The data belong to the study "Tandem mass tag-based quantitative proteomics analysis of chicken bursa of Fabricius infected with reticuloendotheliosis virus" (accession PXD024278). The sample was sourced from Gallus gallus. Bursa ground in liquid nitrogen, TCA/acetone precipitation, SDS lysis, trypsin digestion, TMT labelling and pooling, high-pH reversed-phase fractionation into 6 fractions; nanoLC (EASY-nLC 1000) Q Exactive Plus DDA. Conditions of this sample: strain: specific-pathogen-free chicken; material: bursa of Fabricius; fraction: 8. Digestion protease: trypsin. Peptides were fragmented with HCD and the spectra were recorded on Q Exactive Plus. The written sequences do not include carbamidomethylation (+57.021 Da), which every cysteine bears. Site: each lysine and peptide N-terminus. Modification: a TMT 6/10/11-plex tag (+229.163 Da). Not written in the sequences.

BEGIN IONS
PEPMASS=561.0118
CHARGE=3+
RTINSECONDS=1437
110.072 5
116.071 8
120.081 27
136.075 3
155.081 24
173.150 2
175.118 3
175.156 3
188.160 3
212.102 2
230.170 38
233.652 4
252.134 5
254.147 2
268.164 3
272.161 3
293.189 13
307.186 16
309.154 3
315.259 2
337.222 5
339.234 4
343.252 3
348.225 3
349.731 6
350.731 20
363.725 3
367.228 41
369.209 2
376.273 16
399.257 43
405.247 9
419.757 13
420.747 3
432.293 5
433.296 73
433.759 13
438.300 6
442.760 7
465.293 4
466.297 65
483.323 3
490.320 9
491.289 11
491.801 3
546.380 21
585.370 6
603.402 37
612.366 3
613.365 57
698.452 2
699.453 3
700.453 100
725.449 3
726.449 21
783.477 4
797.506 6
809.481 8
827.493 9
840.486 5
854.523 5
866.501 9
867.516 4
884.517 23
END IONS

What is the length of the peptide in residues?
The peptide is 12 residues long.

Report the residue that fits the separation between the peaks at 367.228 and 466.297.
With a residue mass of 99.068, valine (V) matches the gap of 99.069.

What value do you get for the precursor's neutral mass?
First m/z − 1.00728, then × 3: 1680.014 Da.

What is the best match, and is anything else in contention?
HVFLTGPPGIGK
Match probability: 99%
Competing matches: none close

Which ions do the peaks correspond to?
376.273 [y1], 433.296 [y2], 546.380 [y3], 603.402 [y4], 700.453 [y5], 350.731 [y5 2+], 797.506 [y6], 399.257 [y6 2+], 854.523 [y7], 367.228 [b1], 466.297 [b2], 233.652 [b2 2+], 613.365 [b3], 307.186 [b3 2+], 726.449 [b4], 363.725 [b4 2+], 827.493 [b5], 884.517 [b6], 442.760 [b6 2+], 491.289 [b7 2+], 809.481 [b5-H2O], 405.247 [b5-H2O 2+], 866.501 [b6-H2O], 433.759 [b6-H2O 2+], 339.234 [a1], 438.300 [a2], 585.370 [a3], 698.452 [a4], 155.081 [GP internal], 252.134 [GPP internal], 254.147 [LTG-H2O internal], 268.164 [PGI internal], 272.161 [LTG internal], 309.154 [GPPG internal], 369.209 [LTGP internal], 110.072 [immonium H], 120.081 [immonium F], 230.170 [intact tag]

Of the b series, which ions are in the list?
b1, b2, b3, b4, b5, b6 and b7.

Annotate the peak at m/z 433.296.
m/z 433.296 is assigned as y2, that is, the last 2 residues (GK), charge 1+.